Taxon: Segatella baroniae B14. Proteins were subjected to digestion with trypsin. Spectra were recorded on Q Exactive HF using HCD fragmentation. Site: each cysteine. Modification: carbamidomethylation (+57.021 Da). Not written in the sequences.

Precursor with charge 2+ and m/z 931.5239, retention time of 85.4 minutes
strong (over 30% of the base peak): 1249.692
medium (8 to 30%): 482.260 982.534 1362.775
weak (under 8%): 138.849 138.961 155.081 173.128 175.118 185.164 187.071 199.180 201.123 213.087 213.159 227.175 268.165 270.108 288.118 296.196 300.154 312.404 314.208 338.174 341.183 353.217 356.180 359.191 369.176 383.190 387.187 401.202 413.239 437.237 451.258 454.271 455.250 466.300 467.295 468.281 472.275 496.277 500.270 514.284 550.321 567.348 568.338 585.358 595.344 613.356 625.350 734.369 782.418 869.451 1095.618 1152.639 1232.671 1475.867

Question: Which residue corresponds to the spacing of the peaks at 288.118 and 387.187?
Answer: The gap equals 99.069 and corresponds to valine (V), which has a residue mass of 99.068.

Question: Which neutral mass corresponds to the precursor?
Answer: 1861.033 Da, from (m/z − 1.00728) × 2.

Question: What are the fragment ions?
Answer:
175.118: y1+
782.418: y6+
869.451: y7+
982.534: y8+
1095.618: y9+
1152.639: y10+
1249.692: y11+
625.350: y11++
1362.775: y12+
1475.867: y13+
187.071: b2+
288.118: b3+
387.187: b4+
500.270: b5+
613.356: b6+
1232.671: y11-NH3+
270.108: b3-H2O+
369.176: b4-H2O+
482.260: b5-H2O+
595.344: b6-H2O+
359.191: a4+
472.275: a5+
585.358: a6+
155.081: PG internal
173.128: TV-CO internal
185.164: VL-CO internal
199.180: LL-CO internal
201.123: TV internal
213.159: VL internal
227.175: LL internal
268.165: LPG internal
296.196: TVL-H2O internal
314.208: TVL internal
468.281: PGIIS internal

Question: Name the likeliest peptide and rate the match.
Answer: GETVLLPGIISPSFIYR (99%)

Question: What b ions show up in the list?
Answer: b2, b3, b4, b5 and b6.